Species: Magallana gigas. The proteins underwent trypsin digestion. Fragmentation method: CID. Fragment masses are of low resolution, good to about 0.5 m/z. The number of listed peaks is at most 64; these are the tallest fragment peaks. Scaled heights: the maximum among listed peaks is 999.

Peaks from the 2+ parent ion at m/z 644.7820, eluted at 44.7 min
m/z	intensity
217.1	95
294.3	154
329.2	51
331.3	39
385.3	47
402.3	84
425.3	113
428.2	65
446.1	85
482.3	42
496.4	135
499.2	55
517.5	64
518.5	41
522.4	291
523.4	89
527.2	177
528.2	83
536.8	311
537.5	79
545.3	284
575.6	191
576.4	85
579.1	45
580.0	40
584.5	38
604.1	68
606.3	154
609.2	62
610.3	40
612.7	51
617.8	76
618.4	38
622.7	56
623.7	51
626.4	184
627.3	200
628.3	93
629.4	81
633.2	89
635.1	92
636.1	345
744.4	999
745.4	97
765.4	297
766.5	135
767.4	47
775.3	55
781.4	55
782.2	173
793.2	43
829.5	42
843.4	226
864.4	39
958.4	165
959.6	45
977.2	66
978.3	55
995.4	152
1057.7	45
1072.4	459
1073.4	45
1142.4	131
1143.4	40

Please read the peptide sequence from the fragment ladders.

The neutral mass calculated from the precursor m/z 644.7820 and charge 2+ is 1287.549 Da.

y ions: C-terminus first, starting mass water plus a proton (19.018):
y2 294.3: +275.3 = tentatively F + K/Q, or K/Q + M(+15.99), order unknown
y3 425.3: +131.0 = M
y4 496.4: +71.1 = A
y6 744.4: +248.0 = tentatively F + T, or M(+15.99) + T, order unknown
y7 843.4: +99.0 = V
y8 958.4: +115.0 = D
y9 1072.4: +114.0 = N
From the end of the y ladder to the whole peptide (MH+): 216.2 = tentatively C + L/I, or D + T, or E + S, order unknown

Stepping through the b ions from the N-terminus, beginning from a proton (1.007):
b2 217.1: +216.1 = tentatively C + L/I, or D + T, or E + S, order unknown
b4 446.1: +229.0 = tentatively D + N, or K/Q + T, order unknown
b5 545.3: +99.2 = V
b7 793.2: +247.9 = tentatively F + T, or M(+15.99) + T, order unknown
b8 864.4: +71.2 = A
b9 995.4: +131.0 = M
b10 1142.4: +147.0 = F
MH+ less water exceeds the last b ion by 128.1, corresponding to K/Q

Result: [216.1 Da]NDV[247.9 Da]AMF(K/Q), incomplete where a mass is shown.

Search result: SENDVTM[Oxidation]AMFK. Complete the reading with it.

216.1: SE, 216.075 by calculation
247.9: TM[Oxidation], 248.083 by calculation
The peptide's calculated mass is 1287.548 Da.

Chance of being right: 0.99
Marked peaks: b2+ at 217.1, y2+ at 294.3, y3+ at 425.3, b4-H2O+ at 428.2, b4+ at 446.1, y4+ at 496.4, b5-H2O+ at 527.2, y9++ at 536.8, b5+ at 545.3, precursor-H2O++ at 636.1, y6+ at 744.4, y6+ isotope at 745.4, b7-H2O+ at 775.3, b7+ at 793.2, y7+ at 843.4, b8+ at 864.4, y8+ at 958.4, y8+ isotope at 959.6, b9+ at 995.4, y9+ at 1072.4, y9+ isotope at 1073.4, b10+ at 1142.4, b10+ isotope at 1143.4